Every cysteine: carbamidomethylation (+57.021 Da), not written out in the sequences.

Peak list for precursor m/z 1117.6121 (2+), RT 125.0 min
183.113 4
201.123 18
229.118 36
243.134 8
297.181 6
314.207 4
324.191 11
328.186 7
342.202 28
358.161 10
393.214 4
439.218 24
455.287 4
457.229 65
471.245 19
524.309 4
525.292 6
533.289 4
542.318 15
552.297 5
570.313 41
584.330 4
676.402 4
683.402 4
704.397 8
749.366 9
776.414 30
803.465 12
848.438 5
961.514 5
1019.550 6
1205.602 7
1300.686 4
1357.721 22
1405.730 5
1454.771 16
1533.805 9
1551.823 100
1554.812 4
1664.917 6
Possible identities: {"EVIDIIPPGPELLVSEGESIK": "very strong, 99%"}
Mods: none | Monoisotopic mass: 2233.2093 Da | Error: +0.1 ppm | Explained intensity: 82% | Cleavages seen: 11 of 20 | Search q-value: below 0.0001 | Source protein: Cytochrome f (petA, P49161) | Species: Glycine max | Precursor neutral mass: 2233.210 Da
Fragment assignments: 533.289 [y5], 749.366 [y7], 848.438 [y8], 961.514 [y9], 1357.721 [y13], 1454.771 [y14], 1551.823 [y15], 776.414 [y15^2+], 1664.917 [y16], 229.118 [b2], 342.202 [b3], 457.229 [b4], 570.313 [b5], 683.402 [b6], 1533.805 [y15-H2O], 324.191 [b3-H2O], 439.218 [b4-H2O], 552.297 [b5-H2O], 201.123 [a2], 314.207 [a3], 542.318 [a5], 243.134 [int(EL)], 328.186 [int(VID)], 455.287 [int(IDII)]

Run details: The sample under study is from Glycine max. Conditions of this sample: material: leaf; setting: growth chamber, vermiculite; time: 28 days after planting. The proteins had been digested by trypsin. The instrument used was Q Exactive HF.